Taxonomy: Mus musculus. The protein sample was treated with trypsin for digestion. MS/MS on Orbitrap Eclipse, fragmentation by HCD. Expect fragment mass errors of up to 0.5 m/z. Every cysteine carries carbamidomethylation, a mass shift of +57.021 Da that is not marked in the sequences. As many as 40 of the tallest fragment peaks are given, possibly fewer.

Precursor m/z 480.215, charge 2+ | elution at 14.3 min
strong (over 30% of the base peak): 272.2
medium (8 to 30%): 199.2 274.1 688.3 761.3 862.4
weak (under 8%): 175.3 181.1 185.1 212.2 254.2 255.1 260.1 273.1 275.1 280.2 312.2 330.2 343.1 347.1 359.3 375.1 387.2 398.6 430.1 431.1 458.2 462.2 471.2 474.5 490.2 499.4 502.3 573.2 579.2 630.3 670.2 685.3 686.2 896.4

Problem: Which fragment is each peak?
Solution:
  175.3 y1 +R
  272.2 y2 +P
  387.2 y3 +D
  502.3 y4 +D
  630.3 y5 +Q
  761.3 y6 +M
  862.4 y7 +T
  199.2 b2 +PT
  330.2 b3 +M
  458.2 b4 +Q
  573.2 b5 +D
  688.3 b6 +D
  254.2 y2-18
  255.1 y2-17
  181.1 b2-18
  312.2 b3-18
  670.2 b6-18
  471.2 prec-18^2

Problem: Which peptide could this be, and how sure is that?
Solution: PTMQDDPR [99%]

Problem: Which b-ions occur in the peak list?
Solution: b2, b3, b4, b5 and b6.

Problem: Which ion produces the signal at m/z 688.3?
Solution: Ion: b6. m/z: 688.3. Corresponds to the first 6 residues (PTMQDD), charge 1+.

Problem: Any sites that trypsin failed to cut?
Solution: The peptide contains none.

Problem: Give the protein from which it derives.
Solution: E3 ubiquitin-protein ligase NEDD4 (Nedd4, P46935), residues 436 to 443.